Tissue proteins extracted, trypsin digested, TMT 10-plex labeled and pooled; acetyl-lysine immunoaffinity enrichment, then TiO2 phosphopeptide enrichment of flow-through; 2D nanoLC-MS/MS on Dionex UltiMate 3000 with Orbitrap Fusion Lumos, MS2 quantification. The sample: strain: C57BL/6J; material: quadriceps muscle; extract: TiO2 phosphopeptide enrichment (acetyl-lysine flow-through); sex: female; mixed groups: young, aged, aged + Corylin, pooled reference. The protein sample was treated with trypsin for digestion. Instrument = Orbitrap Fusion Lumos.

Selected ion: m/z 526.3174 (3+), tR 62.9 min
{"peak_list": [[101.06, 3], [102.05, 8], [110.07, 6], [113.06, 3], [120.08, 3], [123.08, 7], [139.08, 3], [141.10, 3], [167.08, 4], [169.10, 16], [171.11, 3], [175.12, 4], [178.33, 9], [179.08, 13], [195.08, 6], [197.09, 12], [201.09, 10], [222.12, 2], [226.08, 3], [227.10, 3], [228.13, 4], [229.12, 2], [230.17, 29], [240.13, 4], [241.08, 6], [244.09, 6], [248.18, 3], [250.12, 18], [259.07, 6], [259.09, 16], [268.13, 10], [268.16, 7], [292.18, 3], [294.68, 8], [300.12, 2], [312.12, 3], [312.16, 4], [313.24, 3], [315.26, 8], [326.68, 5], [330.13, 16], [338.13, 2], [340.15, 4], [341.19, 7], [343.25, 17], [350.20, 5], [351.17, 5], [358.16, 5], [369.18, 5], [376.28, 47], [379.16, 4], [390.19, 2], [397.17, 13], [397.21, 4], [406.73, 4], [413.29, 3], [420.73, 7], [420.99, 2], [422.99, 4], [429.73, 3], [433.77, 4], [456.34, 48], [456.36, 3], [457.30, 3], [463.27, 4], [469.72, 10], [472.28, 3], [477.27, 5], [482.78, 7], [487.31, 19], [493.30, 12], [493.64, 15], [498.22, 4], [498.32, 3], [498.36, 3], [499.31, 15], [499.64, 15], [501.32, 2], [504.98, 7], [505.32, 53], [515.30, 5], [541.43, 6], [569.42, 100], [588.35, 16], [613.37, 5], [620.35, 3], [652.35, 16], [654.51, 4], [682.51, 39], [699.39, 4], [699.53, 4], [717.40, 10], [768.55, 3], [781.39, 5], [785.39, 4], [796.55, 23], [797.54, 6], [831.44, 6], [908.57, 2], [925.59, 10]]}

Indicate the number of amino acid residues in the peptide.
The peptide is 9 residues long.

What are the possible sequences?
(+229.16)-ILLLNEM(+15.99)EK(+229.16) (confidence 99%)

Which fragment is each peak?
102.05: immonium E, 226.08: internal NE-H2O, 228.13: internal LN, 230.17: intact tag, 244.09: internal NE, 294.68: y3-CH4SO^2, 315.26: a1, 326.68: y3^2, 343.25: b1, 376.28: y1, 456.34: b2, 487.31: y2-H2O, 504.98: prec-CH4SO^3, 505.32: y2, 541.43: a3, 569.42: b3, 588.35: y3-CH4SO, 652.35: y3, 654.51: a4, 682.51: b4, 717.40: y4-CH4SO, 768.55: a5, 781.39: y4, 796.55: b5, 831.44: y5-CH4SO, 908.57: b6-NH3, 925.59: b6

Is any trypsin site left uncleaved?
No missed sites.

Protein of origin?
Glycogen debranching enzyme (Agl, F8VPN4), residues 9 to 17.

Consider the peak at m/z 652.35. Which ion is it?
What appears at m/z 652.35 is y3, namely the last 3 residues (MEK), charge 1+.